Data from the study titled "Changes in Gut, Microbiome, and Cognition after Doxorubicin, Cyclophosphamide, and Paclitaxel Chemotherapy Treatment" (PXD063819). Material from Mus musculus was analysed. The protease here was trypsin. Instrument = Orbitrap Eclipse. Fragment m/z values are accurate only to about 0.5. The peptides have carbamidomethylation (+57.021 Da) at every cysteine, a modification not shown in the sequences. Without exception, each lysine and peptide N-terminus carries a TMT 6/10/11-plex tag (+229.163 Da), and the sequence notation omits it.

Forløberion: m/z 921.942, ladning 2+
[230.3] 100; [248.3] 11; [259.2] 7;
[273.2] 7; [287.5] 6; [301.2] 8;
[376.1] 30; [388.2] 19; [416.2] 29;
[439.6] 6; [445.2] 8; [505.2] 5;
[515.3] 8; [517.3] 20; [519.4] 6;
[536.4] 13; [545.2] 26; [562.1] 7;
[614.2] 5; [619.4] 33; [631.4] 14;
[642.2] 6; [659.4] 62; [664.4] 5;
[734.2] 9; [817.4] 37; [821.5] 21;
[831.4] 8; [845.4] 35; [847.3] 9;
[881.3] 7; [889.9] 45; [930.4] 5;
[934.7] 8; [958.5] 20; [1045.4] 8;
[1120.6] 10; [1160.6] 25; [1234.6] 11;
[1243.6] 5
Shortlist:
#1 GEENWLSDM(ox)CK, very high
PTMs: oxidation on M9
Elemental formula: C72[13C]8H125N17[15N]2O26S2
Cleavages seen: 9 of 10
Matched peaks:
376.1: y1+
536.4: y2+
416.2: b2+
545.2: b3+
659.4: b4+
845.4: b5+
958.5: b6+
1045.4: b7+
1160.6: b8+
519.4: y2-NH3+
642.2: b4-NH3+
259.2: a1+
388.2: a2+
517.3: a3+
631.4: a4+
930.4: a6+